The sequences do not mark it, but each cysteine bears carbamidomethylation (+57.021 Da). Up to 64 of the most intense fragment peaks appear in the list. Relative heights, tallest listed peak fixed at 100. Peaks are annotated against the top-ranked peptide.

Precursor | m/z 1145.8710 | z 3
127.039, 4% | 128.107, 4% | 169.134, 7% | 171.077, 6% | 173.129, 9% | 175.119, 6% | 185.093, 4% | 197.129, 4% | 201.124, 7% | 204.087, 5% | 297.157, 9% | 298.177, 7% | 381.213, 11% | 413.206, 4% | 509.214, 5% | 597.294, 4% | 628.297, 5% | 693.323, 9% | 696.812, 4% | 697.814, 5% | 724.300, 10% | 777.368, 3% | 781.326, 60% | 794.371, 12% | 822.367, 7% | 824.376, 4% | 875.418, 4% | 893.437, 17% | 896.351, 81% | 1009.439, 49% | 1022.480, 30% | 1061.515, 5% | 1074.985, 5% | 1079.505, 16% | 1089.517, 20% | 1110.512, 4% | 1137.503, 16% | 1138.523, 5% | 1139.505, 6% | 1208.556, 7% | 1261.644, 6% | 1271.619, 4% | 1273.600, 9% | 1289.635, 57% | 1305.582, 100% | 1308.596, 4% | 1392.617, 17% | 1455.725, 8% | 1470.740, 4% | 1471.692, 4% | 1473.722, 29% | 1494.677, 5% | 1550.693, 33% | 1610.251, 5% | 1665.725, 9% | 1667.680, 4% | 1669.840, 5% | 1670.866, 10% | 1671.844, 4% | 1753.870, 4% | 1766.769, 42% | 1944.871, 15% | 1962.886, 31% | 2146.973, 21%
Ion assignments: y1+ at 175.12, y4+ at 509.21, y7+ at 724.30, y8+ at 781.33, y9+ at 896.35, y10+ at 1009.44, y11+ at 1137.50, y13+ at 1305.58, y14+ at 1392.62, y14++ at 696.81, y16+ at 1550.69, y17+ at 1665.73, y18+ at 1766.77, y20+ at 1962.89, y22+ at 2146.97, b2+ at 201.12, b3+ at 298.18, b7+ at 794.37, b8+ at 893.44, b9+ at 1022.48, b10+ at 1079.51, b12+ at 1289.64, b14+ at 1473.72, b16+ at 1669.84, y20-H2O+ at 1944.87, b4-H2O+ at 381.21, b8-H2O+ at 875.42, b12-H2O+ at 1271.62, b14-H2O+ at 1455.73, a2+ at 173.13, a12+ at 1261.64, internal PV-CO at 169.13, internal PS at 185.09, internal PV at 197.13, internal PAQ at 297.16, internal PVTN[Deamidated] at 413.21, internal PTEEHV at 693.32
Sequence: VTPTEEHVEGPLPSPVTN[Deamidated]GTSPAQLN[Deamidated]GGSACSSR
P(correct): 98%
PTMs: deamidation on N18 and deamidation on N26
Error: +0.5 ppm
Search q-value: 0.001
Protein match: Na(+)/H(+) exchange regulatory cofactor NHE-RF2 (NHERF2, Q15599)
Taxon: Homo sapiens
Order not fixed by the main ion series: V1-T2, T4-H7, P11-L12, P13-S14, P15-V16, G19-T20, P22-A23, G28-A30, C31-S33

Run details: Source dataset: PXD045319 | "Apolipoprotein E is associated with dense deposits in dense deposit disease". The biological source of the sample is Homo sapiens. Conditions of this sample: material: laser-microdissected glomeruli (FFPE kidney biopsy). enzyme=trypsin.